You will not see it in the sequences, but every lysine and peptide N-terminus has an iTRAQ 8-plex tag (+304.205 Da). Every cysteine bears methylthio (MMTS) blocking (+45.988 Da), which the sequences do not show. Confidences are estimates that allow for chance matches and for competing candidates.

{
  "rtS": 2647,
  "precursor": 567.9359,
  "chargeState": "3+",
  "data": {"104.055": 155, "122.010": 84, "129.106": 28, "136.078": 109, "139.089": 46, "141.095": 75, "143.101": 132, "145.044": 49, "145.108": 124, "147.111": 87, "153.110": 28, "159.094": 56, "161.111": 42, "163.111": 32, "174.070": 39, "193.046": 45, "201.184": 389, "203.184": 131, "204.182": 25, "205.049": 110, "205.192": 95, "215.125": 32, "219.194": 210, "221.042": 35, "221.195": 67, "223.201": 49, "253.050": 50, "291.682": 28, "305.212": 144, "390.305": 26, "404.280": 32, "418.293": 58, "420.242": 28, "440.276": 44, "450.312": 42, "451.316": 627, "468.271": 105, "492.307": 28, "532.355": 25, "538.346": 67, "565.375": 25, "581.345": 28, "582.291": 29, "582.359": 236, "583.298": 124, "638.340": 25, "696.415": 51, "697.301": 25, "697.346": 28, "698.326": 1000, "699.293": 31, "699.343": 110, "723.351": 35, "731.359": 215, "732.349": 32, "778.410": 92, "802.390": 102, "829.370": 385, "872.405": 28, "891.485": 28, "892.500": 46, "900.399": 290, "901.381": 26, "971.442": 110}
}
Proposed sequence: YDDMAACMK
Probability: 99%
Chemical formula: C57[13C]14H116N16[15N]2O21S4; Calculated monoisotopic mass: 1700.7856 Da; Mass error: +0.2 ppm; Bond coverage: 8 of 8; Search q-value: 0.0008; Protein match: 14-3-3 protein zeta/delta (YWHAZ, P63104); Residues: 19-27; Taxon: Homo sapiens
Peak labels: 451.316 is y1 +K; 582.359 is y2 +M; 291.682 is y2^2; 731.359 is y3 +C; 802.390 is y4 +A; 468.271 is b1 +Y; 583.298 is b2 +D; 698.326 is b3 +D; 829.370 is b4 +M; 900.399 is b5 +A; 971.442 is b6 +A; 440.276 is a1; 872.405 is a5; 193.046 is int(AC-CO); 221.042 is int(AC); 104.055 is immonium M; 136.078 is immonium Y; 305.212 is cleaved tag

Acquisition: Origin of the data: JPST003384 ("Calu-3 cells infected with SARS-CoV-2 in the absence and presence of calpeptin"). This sample is of Homo sapiens origin. Conditions of this sample: strain: Calu-3; material: cells. Cleavage enzyme: trypsin. Recorded on TripleTOF 5600.